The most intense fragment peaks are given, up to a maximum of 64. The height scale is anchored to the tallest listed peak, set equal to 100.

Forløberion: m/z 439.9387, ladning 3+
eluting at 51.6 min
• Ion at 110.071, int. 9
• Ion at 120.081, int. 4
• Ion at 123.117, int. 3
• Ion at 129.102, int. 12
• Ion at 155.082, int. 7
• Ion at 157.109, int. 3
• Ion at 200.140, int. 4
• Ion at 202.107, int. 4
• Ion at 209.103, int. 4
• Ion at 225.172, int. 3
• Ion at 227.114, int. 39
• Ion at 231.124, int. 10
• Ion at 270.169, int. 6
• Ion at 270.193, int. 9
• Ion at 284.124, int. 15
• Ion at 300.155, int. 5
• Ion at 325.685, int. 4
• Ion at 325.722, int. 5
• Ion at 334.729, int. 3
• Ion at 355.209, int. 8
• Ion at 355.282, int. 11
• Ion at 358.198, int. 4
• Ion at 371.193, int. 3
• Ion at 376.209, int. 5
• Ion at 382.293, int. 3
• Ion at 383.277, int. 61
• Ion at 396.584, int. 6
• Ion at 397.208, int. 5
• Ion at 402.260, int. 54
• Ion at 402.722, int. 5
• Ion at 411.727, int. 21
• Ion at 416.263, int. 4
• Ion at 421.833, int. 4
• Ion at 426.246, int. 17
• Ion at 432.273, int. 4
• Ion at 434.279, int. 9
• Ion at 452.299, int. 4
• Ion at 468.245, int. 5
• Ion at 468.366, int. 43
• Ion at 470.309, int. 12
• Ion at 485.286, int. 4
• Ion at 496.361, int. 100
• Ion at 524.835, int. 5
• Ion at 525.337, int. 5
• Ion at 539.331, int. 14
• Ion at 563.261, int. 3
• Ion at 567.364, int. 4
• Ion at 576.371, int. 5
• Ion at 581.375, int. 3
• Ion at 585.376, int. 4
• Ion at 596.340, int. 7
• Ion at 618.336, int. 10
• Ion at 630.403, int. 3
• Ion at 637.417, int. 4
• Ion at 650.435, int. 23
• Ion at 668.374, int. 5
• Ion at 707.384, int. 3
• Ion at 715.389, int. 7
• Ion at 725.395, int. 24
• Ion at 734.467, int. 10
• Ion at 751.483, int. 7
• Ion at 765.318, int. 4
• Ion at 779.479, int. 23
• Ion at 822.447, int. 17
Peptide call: RLLLPGELAKHA
ID confidence: confident
Elemental formula: C60H104N18O15
Calculated monoisotopic mass: 1316.7929 Da
Bond coverage: 9 of 11
Peak annotations:
ion	m/z
y2 +HA	227.114
y3 +K	355.209
y4 +A	426.246
y5 +L	539.331
y5^2	270.169
y6 +E	668.374
y7 +G	725.395
y8 +P	822.447
y8^2	411.727
b2 +RL	270.193
b3 +L	383.277
b4 +L	496.361
b6 +PG	650.435
b6^2	325.722
b7 +E	779.479
y2-H2O	209.103
y6-H2O^2	325.685
y7-H2O	707.384
y8-H2O^2	402.722
a3	355.282
a4	468.366
a7	751.483
int(PG)	155.082
int(AK)	200.140
int(PGE)	284.124
int(GEL)	300.155
int(GELA)	371.193
int(LPGE)	397.208
int(PGELA)	468.245
int(PGELAK)	596.340
imm(H)	110.071

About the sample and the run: This one is from Homo sapiens. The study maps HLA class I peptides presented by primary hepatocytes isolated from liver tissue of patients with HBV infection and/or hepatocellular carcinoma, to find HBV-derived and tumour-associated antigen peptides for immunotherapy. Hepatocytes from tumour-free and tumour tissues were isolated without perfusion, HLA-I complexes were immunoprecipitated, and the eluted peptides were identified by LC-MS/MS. Sample conditions: extract: HLA-I bound peptides (immunoprecipitation). These peptides were analyzed without prior protease digestion. How were the spectra acquired? On Orbitrap Fusion Lumos, using HCD.